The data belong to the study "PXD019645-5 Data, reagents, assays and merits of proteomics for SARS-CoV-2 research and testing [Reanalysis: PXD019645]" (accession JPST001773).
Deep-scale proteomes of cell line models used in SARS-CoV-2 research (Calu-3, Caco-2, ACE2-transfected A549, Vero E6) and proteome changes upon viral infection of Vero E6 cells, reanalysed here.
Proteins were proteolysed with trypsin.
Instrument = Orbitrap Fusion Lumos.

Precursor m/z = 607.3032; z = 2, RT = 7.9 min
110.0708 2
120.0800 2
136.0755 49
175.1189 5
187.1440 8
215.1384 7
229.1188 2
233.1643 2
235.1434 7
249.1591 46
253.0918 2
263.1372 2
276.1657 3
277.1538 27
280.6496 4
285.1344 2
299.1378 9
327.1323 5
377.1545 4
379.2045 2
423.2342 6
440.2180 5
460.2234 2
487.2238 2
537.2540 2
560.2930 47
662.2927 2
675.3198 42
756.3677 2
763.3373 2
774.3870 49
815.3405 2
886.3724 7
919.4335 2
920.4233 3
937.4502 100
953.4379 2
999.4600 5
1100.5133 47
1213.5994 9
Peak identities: 110.0708 (immonium H), 120.0800 (immonium F), 136.0755 (immonium Y), 175.1189 (y1), 235.1434 (internal-YV-CO), 249.1591 (a2), 253.0918 (internal-DH), 263.1372 (internal-YV), 276.1657 (y2), 277.1538 (b2), 280.6496 (y4++), 285.1344 (internal-HF), 299.1378 (internal-YY-CO), 327.1323 (internal-YY), 423.2342 (y3), 440.2180 (b3), 460.2234 (y7-H2O++), 560.2930 (y4), 675.3198 (y5), 774.3870 (y6), 919.4335 (y7-H2O), 920.4233 (b7-H2O), 937.4502 (y7), 1100.5133 (y8), 1213.5994 (parent)
Ranked matches:
* IYYVDHFTR | very strong
PTMs: none
Formula: C58H80N14O15
Error: -0.7 ppm
Share of listed intensity explained: 91%
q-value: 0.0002
Neutral mass: 1212.592 Da